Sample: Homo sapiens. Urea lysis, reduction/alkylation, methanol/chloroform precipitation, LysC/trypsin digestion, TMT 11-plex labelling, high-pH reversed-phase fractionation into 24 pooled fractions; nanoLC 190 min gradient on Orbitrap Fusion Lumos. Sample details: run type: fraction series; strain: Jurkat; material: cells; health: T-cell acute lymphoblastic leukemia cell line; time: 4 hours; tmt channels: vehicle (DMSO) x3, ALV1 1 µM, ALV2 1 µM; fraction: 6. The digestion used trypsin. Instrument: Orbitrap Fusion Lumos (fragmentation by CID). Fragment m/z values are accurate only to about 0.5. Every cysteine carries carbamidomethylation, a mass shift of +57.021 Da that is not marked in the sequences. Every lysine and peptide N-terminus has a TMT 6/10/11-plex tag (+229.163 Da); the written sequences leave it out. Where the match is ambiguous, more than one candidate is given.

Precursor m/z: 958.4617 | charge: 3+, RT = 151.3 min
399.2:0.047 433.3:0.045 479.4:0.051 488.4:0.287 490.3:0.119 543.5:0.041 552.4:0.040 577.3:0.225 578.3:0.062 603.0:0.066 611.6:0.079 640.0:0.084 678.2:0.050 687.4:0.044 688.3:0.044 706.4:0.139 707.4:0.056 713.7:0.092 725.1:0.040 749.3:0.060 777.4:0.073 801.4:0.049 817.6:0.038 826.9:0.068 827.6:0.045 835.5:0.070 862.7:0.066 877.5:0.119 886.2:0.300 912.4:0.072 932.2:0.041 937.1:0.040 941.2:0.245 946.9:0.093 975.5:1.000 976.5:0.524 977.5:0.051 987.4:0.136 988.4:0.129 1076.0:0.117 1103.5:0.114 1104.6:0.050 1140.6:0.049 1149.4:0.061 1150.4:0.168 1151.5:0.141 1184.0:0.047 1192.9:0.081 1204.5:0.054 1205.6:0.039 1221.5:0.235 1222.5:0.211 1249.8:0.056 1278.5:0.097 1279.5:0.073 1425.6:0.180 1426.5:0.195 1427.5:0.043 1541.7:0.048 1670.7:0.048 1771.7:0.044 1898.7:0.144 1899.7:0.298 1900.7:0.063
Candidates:
1. FYFNGEYAGFDETQPTAESGGK, secure
Modified residues: only the fixed ones
Calculated monoisotopic mass: 2872.3597 Da
Share of listed intensity explained: 70%
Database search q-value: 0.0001
From protein: Phosphoserine phosphatase (PSPH, P78330)
Position in protein: 137-158
Measured neutral mass: 2872.363 Da
Peaks accounted for: 433.3 (y2 +GK), 490.3 (y3 +G), 577.3 (y4 +S), 706.4 (y5 +E), 777.4 (y6 +A), 975.5 (y8 +PT), 488.4 (y8 2+), 1103.5 (y9 +Q), 552.4 (y9 2+), 603.0 (y10 2+ +T), 725.1 (y12 2+ +DE), 687.4 (b3 +FYF), 801.4 (b4 +N), 987.4 (b6 +GE), 1150.4 (b7 +Y), 1221.5 (b8 +A), 1278.5 (b9 +G), 640.0 (b9 2+), 1425.6 (b10 +F), 835.5 (b12 2+ +DE), 886.2 (b13 2+ +T), 1898.7 (b14 +Q), 1192.9 (b19 2+), 688.3 (y5-H2O), 1076.0 (b17-H2O 2+ or b17-NH3 2+), 578.3 (y4 iso1), 707.4 (y5 iso1), 976.5 (y8 iso1), 1104.6 (y9 iso1), 1151.5 (b7 iso1), 1222.5 (b8 iso1), 1279.5 (b9 iso1), 1426.5 (b10 iso1)